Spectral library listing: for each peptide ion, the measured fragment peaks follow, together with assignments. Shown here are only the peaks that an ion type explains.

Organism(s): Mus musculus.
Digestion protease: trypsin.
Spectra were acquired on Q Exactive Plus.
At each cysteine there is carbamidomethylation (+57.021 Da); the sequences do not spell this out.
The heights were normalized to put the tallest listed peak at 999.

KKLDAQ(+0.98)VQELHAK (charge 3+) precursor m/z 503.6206
110.072	222	imm H
129.103	999	b(2)²⁺
130.087	169	y(1)-NH3
147.113	281	y(1)
173.092	52	int. AQ(+0.98)-CO
187.072	69	int. DA
201.087	61	int. AQ(+0.98)
201.124	99	y(2)-NH3
209.106	62	int. HA
218.151	96	y(2)
229.119	90	int. LD
242.186	69	int. KL
251.150	51	int. LH
354.688	71	y(6)-NH3²⁺
355.211	181	y(3)
380.193	73	int. ELH
451.231	45	int. ELHA
468.295	162	y(4)
556.343	47	b(5)
579.322	63	y(5)-H2O
597.338	266	y(5)
667.374	48	b(6)-H2O
668.366	72	b(6)-NH3
685.390	341	b(6)
707.387	68	y(6)-H2O
708.369	279	y(6)-NH3
725.396	283	y(6)
784.463	71	b(7)
824.468	109	y(7)
Posterior probability: 95%

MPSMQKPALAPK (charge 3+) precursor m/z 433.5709
101.071	143	imm Q
104.053	999	imm M
129.102	661	y(1)-H2O
130.087	132	y(1)-NH3
147.113	297	y(1)
226.155	175	y(2)-H2O
244.166	807	y(2)
282.181	116	int. PAL
298.122	94	b(3)-H2O
298.692	117	y(6)²⁺
315.203	160	y(3)
316.132	95	b(3)
353.218	190	int. PALA
389.890	95	y(11)³⁺
428.287	71	y(4)
444.191	118	int. PSMQ
492.288	68	y(9)²⁺
499.326	84	y(5)
535.806	154	y(10)²⁺
572.287	85	int. PSMQK
584.332	167	y(11)²⁺
596.376	499	y(6)
724.475	128	y(7)
Posterior probability: 99%